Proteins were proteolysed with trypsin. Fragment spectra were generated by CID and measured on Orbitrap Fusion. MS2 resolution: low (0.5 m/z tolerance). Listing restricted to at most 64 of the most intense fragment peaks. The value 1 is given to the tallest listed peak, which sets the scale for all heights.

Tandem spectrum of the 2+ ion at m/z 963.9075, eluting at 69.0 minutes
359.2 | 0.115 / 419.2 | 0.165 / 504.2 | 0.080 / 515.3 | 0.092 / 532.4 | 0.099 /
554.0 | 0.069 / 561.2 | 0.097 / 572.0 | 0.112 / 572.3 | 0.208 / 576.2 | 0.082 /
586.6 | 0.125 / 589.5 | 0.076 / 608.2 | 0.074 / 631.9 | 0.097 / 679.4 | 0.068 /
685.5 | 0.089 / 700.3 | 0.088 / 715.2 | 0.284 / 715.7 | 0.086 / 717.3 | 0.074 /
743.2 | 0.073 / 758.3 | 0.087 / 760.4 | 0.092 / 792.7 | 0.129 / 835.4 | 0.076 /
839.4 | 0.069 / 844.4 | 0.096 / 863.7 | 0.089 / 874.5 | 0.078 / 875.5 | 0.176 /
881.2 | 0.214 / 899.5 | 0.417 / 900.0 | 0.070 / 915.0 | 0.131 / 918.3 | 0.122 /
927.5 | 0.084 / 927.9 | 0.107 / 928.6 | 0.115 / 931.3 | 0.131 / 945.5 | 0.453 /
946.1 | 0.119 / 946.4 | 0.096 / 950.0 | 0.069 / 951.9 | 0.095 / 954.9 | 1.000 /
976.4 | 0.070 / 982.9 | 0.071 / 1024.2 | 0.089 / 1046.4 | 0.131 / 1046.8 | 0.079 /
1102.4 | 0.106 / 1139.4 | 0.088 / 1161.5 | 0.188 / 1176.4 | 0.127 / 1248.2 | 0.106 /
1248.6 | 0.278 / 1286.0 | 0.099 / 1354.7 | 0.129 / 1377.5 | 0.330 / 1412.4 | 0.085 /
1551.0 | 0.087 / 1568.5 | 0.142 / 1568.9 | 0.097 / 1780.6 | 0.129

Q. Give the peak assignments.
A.
- 359.2: y3
- 515.3: y4
- 715.2: y6
- 844.4: y7
- 1046.4: y9
- 1161.5: y10
- 1248.6: y11
- 1377.5: y12
- 899.5: y15++
- 679.4: b5
- 881.2: b7
- 1412.4: b12
- 1568.5: b13
- 1780.6: b15
- 572.3: y10-H2O++
- 419.2: b3-H2O
- 954.9: parent-H2O++

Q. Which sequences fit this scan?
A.
#1 EC(+57.02)FIESDMAEEARPDK	0.99

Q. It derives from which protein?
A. Uncharacterized protein (AB1Y20_015497, A0AB34JXC7), residues 135 to 150.